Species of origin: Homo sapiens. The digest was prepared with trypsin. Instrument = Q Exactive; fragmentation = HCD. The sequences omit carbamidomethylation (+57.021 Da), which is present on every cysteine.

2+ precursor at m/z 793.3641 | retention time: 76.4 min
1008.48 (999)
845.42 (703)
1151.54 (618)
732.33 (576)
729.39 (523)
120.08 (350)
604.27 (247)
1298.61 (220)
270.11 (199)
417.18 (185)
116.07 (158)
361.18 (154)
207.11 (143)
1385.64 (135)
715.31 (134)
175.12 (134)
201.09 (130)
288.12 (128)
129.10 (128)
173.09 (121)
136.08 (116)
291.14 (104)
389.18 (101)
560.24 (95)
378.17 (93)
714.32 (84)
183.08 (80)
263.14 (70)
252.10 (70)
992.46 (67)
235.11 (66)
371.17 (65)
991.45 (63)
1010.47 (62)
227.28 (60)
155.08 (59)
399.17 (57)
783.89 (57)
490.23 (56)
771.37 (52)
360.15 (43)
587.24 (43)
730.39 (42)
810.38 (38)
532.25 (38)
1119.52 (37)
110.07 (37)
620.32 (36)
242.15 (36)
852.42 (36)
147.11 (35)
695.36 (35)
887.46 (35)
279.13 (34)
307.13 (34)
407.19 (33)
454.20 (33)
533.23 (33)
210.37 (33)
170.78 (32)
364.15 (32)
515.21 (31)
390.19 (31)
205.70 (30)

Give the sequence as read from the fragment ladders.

With a charge of 2+, the precursor at m/z 793.3641 amounts to 1584.714 Da as a neutral molecule.

y-ion series, C-terminus onward, starting at 19.018 (water plus a proton):
y1 175.12: +156.10 = R
y 361.18: +186.06 = a gap consistent with W, or A + D, or E + G
y 490.23: +129.05 = E
y 604.27: +114.04 = N
y 732.33: +128.06 = Q
y 845.42: +113.09 = L/I
y 1008.48: +163.06 = Y
y 1151.54: +143.06 = E(+14.02)
y 1298.61: +147.07 = F
y 1385.64: +87.03 = S
Remainder from the last y ion to MH+: 200.08 = a gap consistent with A + E

b-ion ladder, read starting at the N-terminus, from a single proton (1.007):
b2 201.09: +200.08 = a gap consistent with A + E
b3 288.12: +87.03 = S

Result: [200.08]SFE(me)YLQNE[186.06]R, incomplete where a mass is shown. I and L are not distinguished.

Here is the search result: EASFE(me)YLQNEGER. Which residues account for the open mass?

Gap 200.08 -> EA (200.080)
Gap 186.06 -> GE (186.064)
The whole peptide comes to 1584.706 Da, against 1584.714 measured.

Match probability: 0.90
Labelled peaks: imm(F) = 120.08, imm(Y) = 136.08, a_2 = 173.09, y_1 = 175.12, b_2-H2O = 183.08, b_2 = 201.09, int(SF-CO) = 207.11, int(SF) = 235.11, int(LQ) = 242.15, int(FE(me)-CO) = 263.14, b_3-H2O = 270.11, int(E(me)Y-CO) = 279.13, b_3 = 288.12, int(FE(me)) = 291.14, int(E(me)Y) = 307.13, y_3 = 361.18, int(SFE(me)) = 378.17, b_4-H2O = 417.18, int(FE(me)Y) = 454.20, y_4 = 490.23, b_5-H2O = 560.24, y_5-NH3 = 587.24, y_5 = 604.27, y_6-H2O = 714.32, y_6-NH3 = 715.31, y_6 = 732.33, y_7 = 845.42, y_8-NH3 = 991.45, y_8 = 1008.48, y_9 = 1151.54, y_10 = 1298.61, y_11 = 1385.64